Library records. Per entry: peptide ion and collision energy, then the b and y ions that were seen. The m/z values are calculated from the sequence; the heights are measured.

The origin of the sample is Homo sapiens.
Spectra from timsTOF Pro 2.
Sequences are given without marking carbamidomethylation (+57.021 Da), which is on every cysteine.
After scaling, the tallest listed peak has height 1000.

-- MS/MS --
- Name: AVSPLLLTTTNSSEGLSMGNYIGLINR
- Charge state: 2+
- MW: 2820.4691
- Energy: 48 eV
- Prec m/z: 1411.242
|M/Z|height|Ion|
|:---|:---|:---|
|402.246|802|y3|
|515.330|420|y4|
|572.352|914|y5|
|581.366|271|b6|
|685.436|654|y6|
|694.450|1000|b7|
|795.497|457|b8|
|848.499|543|y7|
|1019.563|679|y9|
|1198.668|839|b12|
|1237.636|593|y11|
|1471.764|420|b15|

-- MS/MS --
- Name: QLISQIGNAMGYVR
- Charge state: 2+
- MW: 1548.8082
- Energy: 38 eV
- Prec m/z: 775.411
|M/Z|height|Ion|
|:---|:---|:---|
|242.150|382|b2|
|274.187|258|y2|
|355.234|369|b3|
|437.251|279|y3|
|442.266|391|b4|
|494.272|150|y4|
|570.325|378|b5|
|625.313|652|y5|
|683.409|279|b6|
|696.350|399|y6|
|810.393|180|y7|
|867.414|1000|y8|
|925.510|232|b9|
|980.498|498|y9|
|1108.557|236|y10|
|1195.589|520|y11|
|1308.673|112|y12|

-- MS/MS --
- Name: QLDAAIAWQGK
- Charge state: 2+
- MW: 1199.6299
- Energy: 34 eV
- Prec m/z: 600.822
|M/Z|height|Ion|
|:---|:---|:---|
|204.134|731|y2|
|332.193|688|y3|
|357.177|613|b3|
|518.272|731|y4|
|589.309|731|y5|
|702.393|1000|y6|
|773.430|720|y7|
|844.468|462|y8|
|959.495|516|y9|
|1072.579|97|y10|

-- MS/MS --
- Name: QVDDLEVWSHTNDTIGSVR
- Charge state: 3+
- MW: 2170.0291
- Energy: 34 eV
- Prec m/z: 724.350
|M/Z|height|Ion|
|:---|:---|:---|
|343.161|332|b3|
|361.219|430|y3|
|418.241|259|y4|
|458.188|321|b4|
|550.278|482|y10++|
|593.794|1000|y11++|
|632.373|456|y6|
|686.834|357|y12++|
|736.368|912|y13++|
|800.889|233|y14++|
|857.431|352|y15++|
|861.442|98|y8|
|914.945|347|y16++|
|962.490|119|y9|
|972.458|404|y17++|
|1021.993|337|y18++|
|1099.549|197|y10|
|1186.581|176|y11|

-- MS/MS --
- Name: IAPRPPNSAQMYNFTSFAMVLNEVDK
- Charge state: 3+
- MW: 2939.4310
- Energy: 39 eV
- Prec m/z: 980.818
|M/Z|height|Ion|
|:---|:---|:---|
|490.251|361|y4|
|583.300|1000|y10++|
|663.835|278|b12++|
|794.390|773|b14++|
|816.446|433|y7|
|1018.524|103|y9|
|1054.495|722|y18++|
|1165.592|526|y10|
|1252.624|474|y11|
|1378.662|567|y24++|

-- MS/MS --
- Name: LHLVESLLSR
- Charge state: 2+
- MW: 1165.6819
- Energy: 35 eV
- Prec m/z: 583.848
|M/Z|height|Ion|
|:---|:---|:---|
|251.150|231|b2|
|364.234|1000|b3|
|375.235|180|y3|
|463.303|98|b4|
|488.319|51|y4|
|575.351|435|y5|
|592.345|184|b5|
|679.377|188|b6|
|704.394|596|y6|
|803.462|855|y7|
|916.546|902|y8|

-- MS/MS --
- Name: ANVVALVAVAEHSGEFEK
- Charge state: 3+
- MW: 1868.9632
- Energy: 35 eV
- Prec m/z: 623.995
|M/Z|height|Ion|
|:---|:---|:---|
|384.224|1000|b4|
|609.288|869|y5|
|962.421|421|y8|
|1033.458|500|y9|
|1132.527|202|y10|
|1203.564|631|y11|

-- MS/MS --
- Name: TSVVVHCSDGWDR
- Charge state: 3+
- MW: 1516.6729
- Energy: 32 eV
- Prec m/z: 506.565
|M/Z|height|Ion|
|:---|:---|:---|
|516.701|1000|y8++|
|533.247|929|y4|
|566.235|806|y9++|
|735.306|602|y6|
|895.336|714|y7|
|1032.395|694|y8|

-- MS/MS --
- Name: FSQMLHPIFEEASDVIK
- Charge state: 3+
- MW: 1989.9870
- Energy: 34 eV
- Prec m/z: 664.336
|M/Z|height|Ion|
|:---|:---|:---|
|260.197|213|y2|
|359.265|190|y3|
|363.166|86|b3|
|372.679|351|b6++|
|474.292|507|y4|
|494.207|254|b4|
|561.324|261|y5|
|607.291|258|b5|
|624.330|287|y11++|
|632.361|560|y6|
|680.324|291|b11++|
|692.859|410|y12++|
|744.350|254|b6|
|749.401|272|y13++|
|759.358|157|b13++|
|761.404|358|y7|
|814.921|616|y14++|
|878.951|560|y15++|
|890.447|254|y8|
|922.467|1000|y16++|
|922.948|750|b16++|
|954.487|231|b8|
|1037.515|291|y9|
|1101.555|37|b9|
|1150.599|258|y10|
|1230.598|119|b10|
|1247.652|205|y11|
|1359.640|269|b11|
|1384.711|71|y12|

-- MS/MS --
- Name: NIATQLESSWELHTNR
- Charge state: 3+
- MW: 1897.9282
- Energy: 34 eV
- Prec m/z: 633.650
|M/Z|height|Ion|
|:---|:---|:---|
|289.162|467|y2|
|299.171|467|b3|
|320.680|697|y5++|
|390.210|1000|y3|
|478.241|541|y7++|
|527.268|623|y4|
|528.278|565|b5|
|565.273|836|y9++|
|629.794|533|y10++|
|640.353|467|y5|
|641.362|606|b6|
|686.336|590|y11++|
|750.365|664|y12++|
|769.395|492|y6|
|770.404|713|b7|
|800.889|590|y13++|
|836.408|558|y14++|
|857.436|361|b8|
|955.474|262|y7|
|1042.506|418|y8|
|1129.538|336|y9|
|1130.548|221|b10|
|1258.581|787|y10|
|1259.590|148|b11|
|1371.665|74|y11|
|1372.674|336|b12|

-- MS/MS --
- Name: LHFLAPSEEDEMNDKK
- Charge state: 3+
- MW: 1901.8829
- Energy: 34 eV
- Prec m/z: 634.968
|M/Z|height|Ion|
|:---|:---|:---|
|251.150|307|b2|
|275.208|386|y2|
|390.235|299|y3|
|398.219|423|b3|
|440.197|328|y7++|
|504.278|320|y4|
|504.719|166|y8++|
|511.303|141|b4|
|512.759|311|b9++|
|582.340|1000|b5|
|612.756|398|y10++|
|635.318|556|y5|
|661.282|378|y11++|
|679.393|120|b6|
|696.801|340|y12++|
|764.361|328|y6|
|766.425|178|b7|
|879.388|174|y7|
|895.467|174|b8|
|1008.430|46|y8|
|1024.510|212|b9|
|1137.473|116|y9|
|1224.505|257|y10|
|1268.579|166|b11|
|1321.558|104|y11|
|1392.595|253|y12|
|1399.620|112|b12|

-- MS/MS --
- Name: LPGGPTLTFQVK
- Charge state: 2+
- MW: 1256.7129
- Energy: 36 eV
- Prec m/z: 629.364
|M/Z|height|Ion|
|:---|:---|:---|
|211.144|379|b2|
|246.181|417|y2|
|268.166|508|b3|
|325.187|1000|b4|
|374.240|508|y3|
|521.308|379|y4|
|523.287|924|b6|
|622.356|614|y5|
|636.372|500|b7|
|735.440|871|y6|
|737.419|144|b8|
|836.488|280|y7|
|933.540|326|y8|
|990.562|386|y9|
|1012.546|371|b10|
|1047.583|818|y10|
|1144.636|447|y11|

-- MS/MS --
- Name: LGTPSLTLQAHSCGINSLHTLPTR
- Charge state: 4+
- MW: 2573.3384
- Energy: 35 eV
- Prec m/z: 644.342
|M/Z|height|Ion|
|:---|:---|:---|
|272.160|368|b3|
|362.709|491|y6++|
|373.219|423|y3|
|486.303|853|y4|
|519.788|393|y9++|
|569.329|368|b6|
|576.330|294|y10++|
|587.351|1000|y5|
|724.410|577|y6|
|728.372|276|y13++|
|837.494|160|y7|
|896.450|184|y16++|
|924.526|374|y8|
|952.992|319|y17++|
|994.505|436|b19++|
|1003.515|153|y18++|
|1038.569|233|y9|
|1208.675|405|y11|
|1455.737|55|y13|